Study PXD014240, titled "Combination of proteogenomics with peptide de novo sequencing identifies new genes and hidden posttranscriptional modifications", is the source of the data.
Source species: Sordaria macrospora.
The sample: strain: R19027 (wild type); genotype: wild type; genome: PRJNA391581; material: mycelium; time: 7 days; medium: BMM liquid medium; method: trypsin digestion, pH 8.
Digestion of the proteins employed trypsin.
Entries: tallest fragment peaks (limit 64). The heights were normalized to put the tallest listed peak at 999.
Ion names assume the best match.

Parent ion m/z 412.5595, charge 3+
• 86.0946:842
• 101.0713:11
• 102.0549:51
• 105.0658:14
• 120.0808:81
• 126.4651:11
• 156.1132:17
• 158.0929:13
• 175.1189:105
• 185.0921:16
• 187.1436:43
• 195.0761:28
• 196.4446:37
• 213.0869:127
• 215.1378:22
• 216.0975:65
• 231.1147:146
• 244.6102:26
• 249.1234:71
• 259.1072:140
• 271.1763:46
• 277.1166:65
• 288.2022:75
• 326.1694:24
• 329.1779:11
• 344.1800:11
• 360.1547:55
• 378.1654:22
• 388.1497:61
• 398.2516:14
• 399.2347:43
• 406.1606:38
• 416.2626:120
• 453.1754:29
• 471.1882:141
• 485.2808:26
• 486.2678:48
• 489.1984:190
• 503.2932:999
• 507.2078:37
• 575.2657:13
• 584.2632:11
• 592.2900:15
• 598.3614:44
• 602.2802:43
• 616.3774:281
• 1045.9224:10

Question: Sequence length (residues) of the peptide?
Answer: 10 residues in total.

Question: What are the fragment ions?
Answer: L/I immonium = 86.0946; Q immonium = 101.0713; a1 = 102.0549; F immonium = 120.0808; y1-NH3 = 158.0929; y1 = 175.1189; int TI-CO = 187.1436; int TI = 215.1378; int SQ = 216.0975; a2 = 249.1234; b2-H2O = 259.1072; y2-NH3 = 271.1763; b2 = 277.1166; y2 = 288.2022; int ETI-H2O = 326.1694; int ETI = 344.1800; a3 = 378.1654; b3-H2O = 388.1497; y3-H2O = 398.2516; y3-NH3 = 399.2347; b3 = 406.1606; y3 = 416.2626; y4-H2O = 485.2808; y4-NH3 = 486.2678; b4-H2O = 489.1984; y4 = 503.2932; b4 = 507.2078; y5-H2O = 598.3614; b5-H2O = 602.2802; y5 = 616.3774

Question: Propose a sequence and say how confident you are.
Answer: EFETIISQIR, 99%

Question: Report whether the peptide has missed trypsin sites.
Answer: The peptide contains none.

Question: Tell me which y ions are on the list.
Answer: y1, y2, y3, y4 and y5.

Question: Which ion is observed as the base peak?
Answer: m/z 503.2932 corresponds to y4, i.e. the last 4 residues (SQIR), charge 1+.

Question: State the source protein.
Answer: Uncharacterized protein (SMACR_08951, A0A8S8ZRW8), residues 407 to 416.